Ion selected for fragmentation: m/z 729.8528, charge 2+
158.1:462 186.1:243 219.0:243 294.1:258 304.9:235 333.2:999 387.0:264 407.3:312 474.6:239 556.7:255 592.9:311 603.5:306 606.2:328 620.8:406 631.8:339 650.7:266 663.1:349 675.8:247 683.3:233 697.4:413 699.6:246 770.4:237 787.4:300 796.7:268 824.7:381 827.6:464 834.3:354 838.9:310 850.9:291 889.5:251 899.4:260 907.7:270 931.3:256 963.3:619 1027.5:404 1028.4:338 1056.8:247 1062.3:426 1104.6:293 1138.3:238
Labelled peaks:
| m/z | ion |
|---|---|
| 294.1 | y2 +M[Oxidation]K |
| 407.3 | y3 +I |
| 827.6 | y7 |
| 1027.5 | y9 +EA |
| 186.1 | b2 +NA |
| 333.2 | b3 +F |
| 158.1 | a2 |
Shortlist: {"NAFVEASM[Oxidation]SVIM[Oxidation]K": "99%"}
PTMs: oxidation on M8 and oxidation on M12
Formula: C62H103N15O21S2
Calculated monoisotopic mass: 1457.6894 Da
Precursor mass error: +1.1 ppm
Matched intensity: 24%

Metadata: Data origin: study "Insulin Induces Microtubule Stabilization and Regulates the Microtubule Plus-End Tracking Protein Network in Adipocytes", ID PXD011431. The study's record names Rattus norvegicus and Mus musculus. The study asks how insulin regulates microtubules and the plus-end tracking protein network, centred on CLASP2 and G2L1, in 3T3-L1 adipocytes. Targeted phosphoproteomics of immunoprecipitated proteins in insulin-treated versus untreated cells, and G2L1 interactome studies, were done by gel-based LC-MS. Expect fragment mass errors of up to 0.5 m/z.